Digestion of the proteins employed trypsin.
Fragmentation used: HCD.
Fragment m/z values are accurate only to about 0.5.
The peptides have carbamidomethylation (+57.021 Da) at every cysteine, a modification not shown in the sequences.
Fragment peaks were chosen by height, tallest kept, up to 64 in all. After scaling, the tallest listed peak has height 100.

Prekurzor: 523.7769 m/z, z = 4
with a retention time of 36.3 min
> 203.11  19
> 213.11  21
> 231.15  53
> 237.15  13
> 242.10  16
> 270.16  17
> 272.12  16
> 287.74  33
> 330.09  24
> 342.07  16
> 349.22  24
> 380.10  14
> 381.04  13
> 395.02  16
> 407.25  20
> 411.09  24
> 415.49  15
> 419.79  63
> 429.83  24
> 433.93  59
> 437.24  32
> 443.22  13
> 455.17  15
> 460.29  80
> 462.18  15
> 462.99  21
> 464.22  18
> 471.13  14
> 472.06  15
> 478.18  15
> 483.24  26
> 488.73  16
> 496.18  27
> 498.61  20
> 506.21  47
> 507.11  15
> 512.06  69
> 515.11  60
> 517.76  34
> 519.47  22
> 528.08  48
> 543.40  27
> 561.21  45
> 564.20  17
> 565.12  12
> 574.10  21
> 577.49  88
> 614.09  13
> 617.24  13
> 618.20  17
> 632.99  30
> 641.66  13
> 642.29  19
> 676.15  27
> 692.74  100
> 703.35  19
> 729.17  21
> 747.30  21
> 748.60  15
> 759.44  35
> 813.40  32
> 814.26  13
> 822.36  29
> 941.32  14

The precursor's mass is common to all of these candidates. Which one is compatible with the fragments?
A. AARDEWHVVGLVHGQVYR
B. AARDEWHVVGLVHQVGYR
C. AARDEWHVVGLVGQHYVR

The peptide is AARDEWHVVGLVGQHYVR (C).

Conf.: very high
Fragment ions: 515.11 y9(2+), 433.93 b7(2+), 561.21 b10(2+), 759.44 y6, 517.76 y13(3+), 287.74 y4(2+), 437.24 y3, 543.40 b5, 483.24 b8(2+), 519.47 precursor-H2O(4+), 729.17 b6, 618.20 b11(2+), 272.12 b5(2+), 614.09 y11(2+)